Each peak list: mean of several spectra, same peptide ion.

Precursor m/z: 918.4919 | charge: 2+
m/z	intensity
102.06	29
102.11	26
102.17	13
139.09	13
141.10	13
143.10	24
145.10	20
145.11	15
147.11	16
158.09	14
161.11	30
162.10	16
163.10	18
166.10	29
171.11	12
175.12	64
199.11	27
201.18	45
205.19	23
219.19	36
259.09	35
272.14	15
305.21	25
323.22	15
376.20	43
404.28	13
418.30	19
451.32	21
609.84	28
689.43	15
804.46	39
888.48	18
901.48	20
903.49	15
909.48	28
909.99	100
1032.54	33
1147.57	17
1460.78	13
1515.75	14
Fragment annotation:
175.12  y1
376.20  y3
903.49  y8
1032.54  y9
1147.57  y10
418.30  b1
689.43  b3
804.46  b4
609.84  b8^2
1460.78  b10
158.09  y1-NH3
272.14  y2-NH3
909.48  parent-H2O^2
909.99  parent-NH3^2
102.06  imm(E)
305.21  intact tag
Peptide call: [iTRAQ8plex]-IRDDELTAIESNR (99%)
PTMs: an iTRAQ 8-plex tag on the N-terminus; Elemental formula: C69[13C]7H130N23[15N]O28; Monoisotopic mass: 1834.9692 Da; Matched intensity: 49%; Backbone bonds with an ion: 7 of 12; Protein match: RNA polymerase-associated protein RapA (rapA, P60240); Residues: 931-943; Order not fixed by the main ion series: R2-D3, L6-A8, I9-E10, S11-N12

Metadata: Sample: Escherichia coli. Fragmentation was done with HCD.